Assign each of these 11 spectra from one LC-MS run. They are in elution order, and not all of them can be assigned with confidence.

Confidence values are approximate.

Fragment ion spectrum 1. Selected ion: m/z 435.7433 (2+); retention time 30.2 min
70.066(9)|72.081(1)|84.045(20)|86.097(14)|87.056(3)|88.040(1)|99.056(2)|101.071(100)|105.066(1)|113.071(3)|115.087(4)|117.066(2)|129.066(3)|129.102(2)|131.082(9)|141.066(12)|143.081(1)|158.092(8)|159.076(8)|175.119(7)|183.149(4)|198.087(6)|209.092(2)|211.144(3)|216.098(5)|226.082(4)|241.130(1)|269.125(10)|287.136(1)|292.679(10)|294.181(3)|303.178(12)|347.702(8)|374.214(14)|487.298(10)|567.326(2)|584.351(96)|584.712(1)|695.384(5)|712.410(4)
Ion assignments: imm Q at 101.071, y(6) at 584.351, imm Q-NH3 at 84.045, y(4) at 374.214, imm L/I at 86.097, y(3) at 303.178, b(2)-H2O at 141.066, b(3)-H2O at 269.125, y(6)(2+) at 292.679, y(5) at 487.298, a(2) at 131.082, imm P at 70.066, y(1)-NH3 at 158.092, b(2) at 159.076, y(1) at 175.119, int(SQ-H2O) at 198.087, int(SQ) at 216.098, y(7)-NH3 at 695.384, y(7) at 712.410, int(PL-CO) at 183.149, int(PL) at 211.144, int(AG) at 129.066, y(6)-NH3 at 567.326, b(3) at 287.136
Putative peptide: ASQPLAGAR [99%]

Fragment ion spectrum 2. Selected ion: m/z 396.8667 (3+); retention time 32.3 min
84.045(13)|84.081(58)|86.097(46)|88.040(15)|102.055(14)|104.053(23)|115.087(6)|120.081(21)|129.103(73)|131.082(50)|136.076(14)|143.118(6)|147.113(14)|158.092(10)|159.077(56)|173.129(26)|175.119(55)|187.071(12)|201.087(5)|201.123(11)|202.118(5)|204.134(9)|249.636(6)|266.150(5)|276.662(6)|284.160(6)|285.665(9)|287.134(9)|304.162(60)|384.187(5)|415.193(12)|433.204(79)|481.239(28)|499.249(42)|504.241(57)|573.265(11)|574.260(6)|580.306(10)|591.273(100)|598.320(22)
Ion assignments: y(5) at 591.273, y(3) at 433.204, y(2) at 304.162, imm K-NH3 at 84.081, y(4) at 504.241, a(2) at 159.077, y(1) at 175.119, b(5) at 499.249, b(5)-H2O at 481.239, b(6) at 598.320, a(1) at 88.040, imm E at 102.055, imm E-H2O at 84.045, y(3)-H2O at 415.193, b(2) at 187.071, y(5)-H2O at 573.265, y(1)-NH3 at 158.092, b(6)-H2O at 580.306, y(2)-NH3 at 287.134, int(PSV) at 284.160, int(AE) at 201.087, int(PSV-H2O) at 266.150
Putative peptide: DAKPSVSAEER [99%]

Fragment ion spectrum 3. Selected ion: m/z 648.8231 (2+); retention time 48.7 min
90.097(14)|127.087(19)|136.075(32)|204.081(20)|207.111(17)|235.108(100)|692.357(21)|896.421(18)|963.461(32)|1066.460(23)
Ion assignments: b(2) at 235.108, y(9) at 963.461, a(2) at 207.111
Putative peptide: SFVKSIDGNDSK [60%]

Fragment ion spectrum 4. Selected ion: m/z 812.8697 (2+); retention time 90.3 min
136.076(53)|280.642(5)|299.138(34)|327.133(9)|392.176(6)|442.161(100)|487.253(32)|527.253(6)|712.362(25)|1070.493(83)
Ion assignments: b(3) at 442.161, y(9) at 1070.493, imm Y at 136.076, a(2) at 299.138, y(4) at 487.253, y(6) at 712.362, b(2) at 327.133
Putative peptide: YYDLPTC[Carbamidomethyl]PQPNEK [90%]

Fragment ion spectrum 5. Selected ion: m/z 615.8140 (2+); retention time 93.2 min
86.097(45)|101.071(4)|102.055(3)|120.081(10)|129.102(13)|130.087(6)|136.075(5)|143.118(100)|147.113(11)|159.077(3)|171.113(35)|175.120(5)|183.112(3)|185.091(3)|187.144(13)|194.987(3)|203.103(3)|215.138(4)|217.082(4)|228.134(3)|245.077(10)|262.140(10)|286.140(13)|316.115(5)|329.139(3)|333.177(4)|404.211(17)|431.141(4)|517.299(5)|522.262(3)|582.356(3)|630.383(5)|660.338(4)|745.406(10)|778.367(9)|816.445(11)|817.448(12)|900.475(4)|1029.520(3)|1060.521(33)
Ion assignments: a(2) at 143.118, imm L/I at 86.097, b(2) at 171.113, y(10) at 1060.521, y(4) at 404.211, y(1)-H2O at 129.102, b(3) at 286.140, y(8) at 816.445, y(1) at 147.113, y(7) at 745.406, int(DE) at 245.077, y(2) at 262.140, y(1)-NH3 at 130.087, y(5) at 517.299, y(6) at 630.383, int(DEA) at 316.115, int(DEAD) at 431.141, int(DE-CO) at 217.082, y(3) at 333.177, imm E at 102.055
Putative peptide: AVDEADLLAADK [99%]

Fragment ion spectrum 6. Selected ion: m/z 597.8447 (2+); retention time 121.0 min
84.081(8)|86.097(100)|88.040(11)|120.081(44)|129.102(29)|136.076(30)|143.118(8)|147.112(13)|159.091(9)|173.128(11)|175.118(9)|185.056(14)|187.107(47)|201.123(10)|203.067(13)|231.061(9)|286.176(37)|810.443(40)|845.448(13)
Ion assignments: imm L/I at 86.097, b(2) at 187.107, y(8) at 810.443, b(3) at 286.176, imm D at 88.040, y(1) at 175.118
Putative peptide: SVVVPLPDVGGR [90%]

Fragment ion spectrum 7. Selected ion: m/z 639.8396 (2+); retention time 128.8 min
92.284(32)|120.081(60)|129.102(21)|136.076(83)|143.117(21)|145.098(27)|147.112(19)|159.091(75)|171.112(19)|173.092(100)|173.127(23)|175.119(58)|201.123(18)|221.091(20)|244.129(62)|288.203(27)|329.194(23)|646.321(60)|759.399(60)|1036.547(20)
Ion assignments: b(2) at 173.092, imm Y at 136.076, b(3) at 244.129, y(5) at 646.321, y(6) at 759.399, a(2) at 145.098, y(1)-H2O at 129.102, y(1) at 147.112
Putative peptide: TAAYIIPC[Carbamidomethyl]LEK [99%]

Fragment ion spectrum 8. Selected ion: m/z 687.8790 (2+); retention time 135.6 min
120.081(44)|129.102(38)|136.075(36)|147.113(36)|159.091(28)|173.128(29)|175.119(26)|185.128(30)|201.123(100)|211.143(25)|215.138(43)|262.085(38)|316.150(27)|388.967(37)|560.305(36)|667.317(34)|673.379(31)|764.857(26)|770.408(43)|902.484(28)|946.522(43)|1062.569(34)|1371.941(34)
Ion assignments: b(2) at 201.123, y(10) at 946.522, y(1)-H2O at 129.102, y(6) at 560.305, y(1) at 147.113, y(7) at 673.379, a(2) at 173.128, y(3)-NH3 at 316.150
Putative peptide: LSLDTATLGGLDAK [90%]

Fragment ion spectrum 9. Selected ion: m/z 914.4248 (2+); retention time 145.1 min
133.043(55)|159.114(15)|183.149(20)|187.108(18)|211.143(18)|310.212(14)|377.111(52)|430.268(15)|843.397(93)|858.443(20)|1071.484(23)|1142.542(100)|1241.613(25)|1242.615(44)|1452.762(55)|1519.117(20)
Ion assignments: y(10) at 1142.542, y(7) at 843.397, imm C(cam) at 133.043, b(3) at 377.111, y(11) at 1241.613, y(9) at 1071.484, int(PI-CO) at 183.149, int(PI) at 211.143, int(PIV) at 310.212
Putative peptide: TDC[Carbamidomethyl]PIVAEVPFSSDYK [90%]

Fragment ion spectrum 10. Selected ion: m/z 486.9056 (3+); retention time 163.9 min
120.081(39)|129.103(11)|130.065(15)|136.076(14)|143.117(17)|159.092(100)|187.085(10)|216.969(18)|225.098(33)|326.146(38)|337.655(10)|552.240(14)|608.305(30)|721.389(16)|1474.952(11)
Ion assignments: imm W at 159.092, imm F at 120.081, b(3) at 326.146, b(2) at 225.098, y(5) at 608.305, y(6) at 721.389, b(5) at 552.240, y(1)-H2O at 129.103
Putative peptide: SHTPEWLENFAK [90%]

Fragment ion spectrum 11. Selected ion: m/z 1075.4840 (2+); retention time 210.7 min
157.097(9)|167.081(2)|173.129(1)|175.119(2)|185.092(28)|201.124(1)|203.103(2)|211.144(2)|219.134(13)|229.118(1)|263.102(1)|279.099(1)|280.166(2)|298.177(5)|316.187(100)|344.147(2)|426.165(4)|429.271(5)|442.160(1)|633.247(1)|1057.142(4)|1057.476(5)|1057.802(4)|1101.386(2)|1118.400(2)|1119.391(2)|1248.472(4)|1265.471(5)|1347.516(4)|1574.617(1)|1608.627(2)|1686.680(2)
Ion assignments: y(3) at 316.187, int(PS) at 185.092, y(2) at 219.134, int(PS-CO) at 157.097, y(4) at 429.271, y(3)-H2O at 298.177, b(10) at 1265.471, b(3) at 426.165, b(11)-NH3 at 1347.516, int(PS-H2O) at 167.081, b(9)-NH3 at 1101.386, b(13) at 1608.627, b(9) at 1118.400, int(VED) at 344.147, int(LP) at 211.144, y(2)-H2O at 201.124, b(2) at 263.102, int(DYY) at 442.160, int(DY) at 279.099, int(VE) at 229.118
Putative peptide: FDYYDENGNFVEDLLPSL [90%]

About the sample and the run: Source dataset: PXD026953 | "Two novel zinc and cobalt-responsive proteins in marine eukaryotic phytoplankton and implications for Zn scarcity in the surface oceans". Sample details: organism: Thalassiosira pseudonana; strain: CCMP1335; material: whole cells; treatment: zinc added (no cobalt); time: log phase; medium: EDTA-buffered trace metal seawater medium. Proteins were subjected to digestion with trypsin. MS instrument: Q Exactive.